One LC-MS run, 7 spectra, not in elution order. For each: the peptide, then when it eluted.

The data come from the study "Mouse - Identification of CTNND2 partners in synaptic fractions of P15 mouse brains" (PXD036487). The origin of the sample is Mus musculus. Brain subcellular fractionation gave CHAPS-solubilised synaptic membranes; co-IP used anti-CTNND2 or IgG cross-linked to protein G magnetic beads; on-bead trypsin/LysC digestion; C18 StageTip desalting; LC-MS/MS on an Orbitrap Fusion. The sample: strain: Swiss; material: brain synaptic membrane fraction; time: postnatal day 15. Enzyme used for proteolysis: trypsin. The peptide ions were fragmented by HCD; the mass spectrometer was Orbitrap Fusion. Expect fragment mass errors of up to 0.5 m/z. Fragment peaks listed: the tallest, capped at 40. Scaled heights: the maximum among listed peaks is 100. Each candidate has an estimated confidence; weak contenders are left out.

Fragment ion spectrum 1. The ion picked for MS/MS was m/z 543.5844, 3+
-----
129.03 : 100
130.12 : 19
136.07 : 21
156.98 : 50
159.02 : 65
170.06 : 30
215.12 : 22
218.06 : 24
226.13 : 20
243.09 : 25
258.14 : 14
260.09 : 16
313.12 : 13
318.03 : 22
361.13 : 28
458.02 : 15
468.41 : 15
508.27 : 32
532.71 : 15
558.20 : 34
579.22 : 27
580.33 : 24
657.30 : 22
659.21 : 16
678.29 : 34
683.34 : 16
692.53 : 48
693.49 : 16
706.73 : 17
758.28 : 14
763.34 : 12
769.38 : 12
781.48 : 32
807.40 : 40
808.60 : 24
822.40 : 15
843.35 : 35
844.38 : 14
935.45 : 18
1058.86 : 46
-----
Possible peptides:
#1 NMSDDMKEVAFSVR	secure
What each peak is:
-----
129.03 : 100 (none)
130.12 : 19 (none)
136.07 : 21 (none)
156.98 : 50 (y1-18)
159.02 : 65 (none)
170.06 : 30 (none)
215.12 : 22 (none)
218.06 : 24 (a2)
226.13 : 20 (none)
243.09 : 25 (none)
258.14 : 14 (none)
260.09 : 16 (none)
313.12 : 13 (none)
318.03 : 22 (none)
361.13 : 28 (y3)
458.02 : 15 (none)
468.41 : 15 (y8^2)
508.27 : 32 (y4)
532.71 : 15 (none)
558.20 : 34 (none)
579.22 : 27 (y5)
580.33 : 24 (none)
657.30 : 22 (none)
659.21 : 16 (none)
678.29 : 34 (y6)
683.34 : 16 (y12-18^2)
692.53 : 48 (y12^2)
693.49 : 16 (none)
706.73 : 17 (none)
758.28 : 14 (y13^2)
763.34 : 12 (none)
769.38 : 12 (none)
781.48 : 32 (none)
807.40 : 40 (y7)
808.60 : 24 (none)
822.40 : 15 (none)
843.35 : 35 (none)
844.38 : 14 (none)
935.45 : 18 (y8)
1058.86 : 46 (none)
-----
Eluted at 58.3 min

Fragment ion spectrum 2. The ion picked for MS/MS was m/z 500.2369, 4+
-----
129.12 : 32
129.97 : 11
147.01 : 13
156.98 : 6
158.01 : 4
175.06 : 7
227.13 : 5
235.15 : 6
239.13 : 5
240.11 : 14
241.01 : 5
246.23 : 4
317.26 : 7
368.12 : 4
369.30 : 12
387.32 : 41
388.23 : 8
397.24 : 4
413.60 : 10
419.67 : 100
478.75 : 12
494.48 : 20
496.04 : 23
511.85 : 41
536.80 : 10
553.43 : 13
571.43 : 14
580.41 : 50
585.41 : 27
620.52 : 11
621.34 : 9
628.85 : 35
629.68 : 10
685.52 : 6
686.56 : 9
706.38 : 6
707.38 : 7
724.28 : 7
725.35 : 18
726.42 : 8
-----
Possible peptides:
#1 QQELKDPHCRDEMAAAR	secure
What each peak is:
-----
129.12 : 32 (b2^2)
129.97 : 11 (none)
147.01 : 13 (none)
156.98 : 6 (none)
158.01 : 4 (none)
175.06 : 7 (y1)
227.13 : 5 (none)
235.15 : 6 (none)
239.13 : 5 (b2-18)
240.11 : 14 (b2-17)
241.01 : 5 (none)
246.23 : 4 (y2)
317.26 : 7 (y3)
368.12 : 4 (b3-18)
369.30 : 12 (none)
387.32 : 41 (y10^3)
388.23 : 8 (none)
397.24 : 4 (none)
413.60 : 10 (none)
419.67 : 100 (y11^3)
478.75 : 12 (none)
494.48 : 20 (none)
496.04 : 23 (prec-18^4)
511.85 : 41 (y9^2)
536.80 : 10 (none)
553.43 : 13 (none)
571.43 : 14 (y10-18^2)
580.41 : 50 (y10^2)
585.41 : 27 (none)
620.52 : 11 (none)
621.34 : 9 (none)
628.85 : 35 (y11^2)
629.68 : 10 (none)
685.52 : 6 (none)
686.56 : 9 (y12^2)
706.38 : 6 (none)
707.38 : 7 (none)
724.28 : 7 (b6-18)
725.35 : 18 (b6-17)
726.42 : 8 (b6-17 13C)
-----
Eluted at 14.6 min

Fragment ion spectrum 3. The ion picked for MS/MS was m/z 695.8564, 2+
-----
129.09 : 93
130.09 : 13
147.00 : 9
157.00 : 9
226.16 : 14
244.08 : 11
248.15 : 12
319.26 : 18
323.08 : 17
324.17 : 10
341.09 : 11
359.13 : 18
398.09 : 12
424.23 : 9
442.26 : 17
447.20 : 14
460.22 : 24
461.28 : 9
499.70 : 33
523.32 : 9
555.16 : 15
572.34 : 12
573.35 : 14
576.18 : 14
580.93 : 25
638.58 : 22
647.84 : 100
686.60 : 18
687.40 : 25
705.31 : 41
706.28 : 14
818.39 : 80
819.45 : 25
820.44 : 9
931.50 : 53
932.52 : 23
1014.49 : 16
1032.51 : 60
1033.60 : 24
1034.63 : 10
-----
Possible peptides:
#1 DDKTIIEEQATK	secure
What each peak is:
-----
129.09 : 93 (y1-18)
130.09 : 13 (none)
147.00 : 9 (y1)
157.00 : 9 (none)
226.16 : 14 (none)
244.08 : 11 (none)
248.15 : 12 (y2)
319.26 : 18 (y3)
323.08 : 17 (none)
324.17 : 10 (none)
341.09 : 11 (b3-18)
359.13 : 18 (b3)
398.09 : 12 (none)
424.23 : 9 (none)
442.26 : 17 (b4-18)
447.20 : 14 (y4)
460.22 : 24 (b4)
461.28 : 9 (b4 13C)
499.70 : 33 (none)
523.32 : 9 (none)
555.16 : 15 (b5-18)
572.34 : 12 (none)
573.35 : 14 (b5)
576.18 : 14 (y5)
580.93 : 25 (y10^2)
638.58 : 22 (y11^2)
647.84 : 100 (none)
686.60 : 18 (none)
687.40 : 25 (none)
705.31 : 41 (y6)
706.28 : 14 (y6 13C)
818.39 : 80 (y7)
819.45 : 25 (y7 13C)
820.44 : 9 (none)
931.50 : 53 (y8)
932.52 : 23 (y8 13C)
1014.49 : 16 (y9-18)
1032.51 : 60 (y9)
1033.60 : 24 (y9 13C)
1034.63 : 10 (none)
-----
Eluted at 28.6 min

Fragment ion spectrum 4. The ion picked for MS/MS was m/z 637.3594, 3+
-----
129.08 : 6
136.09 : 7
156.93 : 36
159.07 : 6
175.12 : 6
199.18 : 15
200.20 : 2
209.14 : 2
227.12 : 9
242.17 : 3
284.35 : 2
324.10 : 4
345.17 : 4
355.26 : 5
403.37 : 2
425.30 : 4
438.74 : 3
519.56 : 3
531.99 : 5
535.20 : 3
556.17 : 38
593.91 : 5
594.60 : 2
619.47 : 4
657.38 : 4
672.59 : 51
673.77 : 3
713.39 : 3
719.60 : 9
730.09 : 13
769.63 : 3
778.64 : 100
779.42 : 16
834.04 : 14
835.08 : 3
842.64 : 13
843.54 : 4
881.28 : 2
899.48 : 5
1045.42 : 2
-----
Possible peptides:
#1 ILQPDAPLWVRFEAVR	secure
What each peak is:
-----
129.08 : 6 (none)
136.09 : 7 (none)
156.93 : 36 (y1-18)
159.07 : 6 (W immonium)
175.12 : 6 (y1)
199.18 : 15 (a2)
200.20 : 2 (none)
209.14 : 2 (b2-18)
227.12 : 9 (b2)
242.17 : 3 (none)
284.35 : 2 (none)
324.10 : 4 (none)
345.17 : 4 (y3)
355.26 : 5 (b3)
403.37 : 2 (none)
425.30 : 4 (none)
438.74 : 3 (y7^2)
519.56 : 3 (none)
531.99 : 5 (y8^2)
535.20 : 3 (none)
556.17 : 38 (y14-18^3)
593.91 : 5 (none)
594.60 : 2 (none)
619.47 : 4 (none)
657.38 : 4 (none)
672.59 : 51 (y11^2)
673.77 : 3 (none)
713.39 : 3 (none)
719.60 : 9 (none)
730.09 : 13 (y12^2)
769.63 : 3 (none)
778.64 : 100 (y13^2)
779.42 : 16 (none)
834.04 : 14 (none)
835.08 : 3 (none)
842.64 : 13 (y14^2)
843.54 : 4 (none)
881.28 : 2 (none)
899.48 : 5 (none)
1045.42 : 2 (none)
-----
Eluted at 79.5 min

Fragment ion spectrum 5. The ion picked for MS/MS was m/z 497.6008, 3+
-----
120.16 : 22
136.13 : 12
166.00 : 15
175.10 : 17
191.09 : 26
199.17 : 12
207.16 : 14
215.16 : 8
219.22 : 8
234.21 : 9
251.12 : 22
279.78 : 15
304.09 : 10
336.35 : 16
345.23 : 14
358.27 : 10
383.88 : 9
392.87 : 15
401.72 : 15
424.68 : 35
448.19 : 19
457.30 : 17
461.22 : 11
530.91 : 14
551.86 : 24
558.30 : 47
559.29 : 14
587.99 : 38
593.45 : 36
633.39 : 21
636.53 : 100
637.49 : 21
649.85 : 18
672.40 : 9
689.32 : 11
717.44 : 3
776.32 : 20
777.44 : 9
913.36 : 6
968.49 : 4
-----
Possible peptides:
#1 IHTLLHSMPSAQR	secure
What each peak is:
-----
120.16 : 22 (none)
136.13 : 12 (none)
166.00 : 15 (none)
175.10 : 17 (y1)
191.09 : 26 (none)
199.17 : 12 (none)
207.16 : 14 (none)
215.16 : 8 (none)
219.22 : 8 (none)
234.21 : 9 (none)
251.12 : 22 (b2)
279.78 : 15 (y5^2)
304.09 : 10 (none)
336.35 : 16 (y6-18^2)
345.23 : 14 (y6^2)
358.27 : 10 (b6^2)
383.88 : 9 (none)
392.87 : 15 (b7-18^2)
401.72 : 15 (b7^2)
424.68 : 35 (none)
448.19 : 19 (none)
457.30 : 17 (y8^2)
461.22 : 11 (y4)
530.91 : 14 (none)
551.86 : 24 (none)
558.30 : 47 (y5)
559.29 : 14 (none)
587.99 : 38 (none)
593.45 : 36 (none)
633.39 : 21 (none)
636.53 : 100 (none)
637.49 : 21 (none)
649.85 : 18 (b12-18^2)
672.40 : 9 (none)
689.32 : 11 (y6 or y12^2)
717.44 : 3 (none)
776.32 : 20 (y7)
777.44 : 9 (y7 13C)
913.36 : 6 (y8)
968.49 : 4 (none)
-----
Eluted at 22.8 min

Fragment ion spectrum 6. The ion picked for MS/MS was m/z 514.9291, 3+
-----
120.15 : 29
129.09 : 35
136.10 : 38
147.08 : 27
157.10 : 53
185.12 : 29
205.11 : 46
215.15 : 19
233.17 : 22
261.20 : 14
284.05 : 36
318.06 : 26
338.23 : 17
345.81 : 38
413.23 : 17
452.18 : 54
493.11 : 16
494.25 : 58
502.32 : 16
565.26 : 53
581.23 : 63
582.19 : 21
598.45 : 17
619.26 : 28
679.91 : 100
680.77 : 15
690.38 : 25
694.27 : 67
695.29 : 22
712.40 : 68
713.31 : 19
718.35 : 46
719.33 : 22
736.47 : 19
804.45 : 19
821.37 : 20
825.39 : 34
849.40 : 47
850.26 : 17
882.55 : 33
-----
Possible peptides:
#1 ALYRDVMLENYR	secure
What each peak is:
-----
120.15 : 29 (none)
129.09 : 35 (none)
136.10 : 38 (Y immonium)
147.08 : 27 (none)
157.10 : 53 (a2 or y1-18)
185.12 : 29 (b2)
205.11 : 46 (none)
215.15 : 19 (none)
233.17 : 22 (none)
261.20 : 14 (none)
284.05 : 36 (none)
318.06 : 26 (none)
338.23 : 17 (y2)
345.81 : 38 (none)
413.23 : 17 (y6^2)
452.18 : 54 (y3)
493.11 : 16 (none)
494.25 : 58 (none)
502.32 : 16 (none)
565.26 : 53 (none)
581.23 : 63 (y4)
582.19 : 21 (y4 13C)
598.45 : 17 (y9^2)
619.26 : 28 (b5)
679.91 : 100 (y10^2)
680.77 : 15 (none)
690.38 : 25 (none)
694.27 : 67 (y5)
695.29 : 22 (y5 13C)
712.40 : 68 (none)
713.31 : 19 (none)
718.35 : 46 (b6)
719.33 : 22 (b6 13C)
736.47 : 19 (y11^2)
804.45 : 19 (none)
821.37 : 20 (none)
825.39 : 34 (y6)
849.40 : 47 (b7)
850.26 : 17 (b7 13C)
882.55 : 33 (none)
-----
Eluted at 48.9 min

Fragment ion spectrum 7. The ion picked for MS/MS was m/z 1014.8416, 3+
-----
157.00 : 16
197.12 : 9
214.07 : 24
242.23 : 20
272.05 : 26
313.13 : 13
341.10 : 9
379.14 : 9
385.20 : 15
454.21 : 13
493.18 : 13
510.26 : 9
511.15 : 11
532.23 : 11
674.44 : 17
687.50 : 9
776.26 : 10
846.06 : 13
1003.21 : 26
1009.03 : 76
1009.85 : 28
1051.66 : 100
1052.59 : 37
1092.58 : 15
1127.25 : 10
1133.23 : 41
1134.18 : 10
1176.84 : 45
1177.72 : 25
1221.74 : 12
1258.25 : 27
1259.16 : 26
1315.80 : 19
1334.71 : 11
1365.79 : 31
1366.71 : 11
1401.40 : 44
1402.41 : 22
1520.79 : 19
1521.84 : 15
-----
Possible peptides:
#1 QLATNYSYPENIKGELETSQMLFIPR	secure
What each peak is:
-----
157.00 : 16 (y1-18 or b3^2)
197.12 : 9 (none)
214.07 : 24 (a2)
242.23 : 20 (b2)
272.05 : 26 (y2)
313.13 : 13 (b3)
341.10 : 9 (none)
379.14 : 9 (none)
385.20 : 15 (y3)
454.21 : 13 (none)
493.18 : 13 (none)
510.26 : 9 (b5-18)
511.15 : 11 (b5-17)
532.23 : 11 (y4)
674.44 : 17 (none)
687.50 : 9 (none)
776.26 : 10 (none)
846.06 : 13 (b15-18^2)
1003.21 : 26 (y17^2)
1009.03 : 76 (prec-18^3)
1009.85 : 28 (none)
1051.66 : 100 (y18^2)
1052.59 : 37 (none)
1092.58 : 15 (y9)
1127.25 : 10 (none)
1133.23 : 41 (y19^2)
1134.18 : 10 (none)
1176.84 : 45 (y20^2)
1177.72 : 25 (none)
1221.74 : 12 (y10)
1258.25 : 27 (y21^2)
1259.16 : 26 (none)
1315.80 : 19 (none)
1334.71 : 11 (y11)
1365.79 : 31 (y23^2)
1366.71 : 11 (none)
1401.40 : 44 (y24^2)
1402.41 : 22 (none)
1520.79 : 19 (y13)
1521.84 : 15 (y13 13C)
-----
Eluted at 87.8 min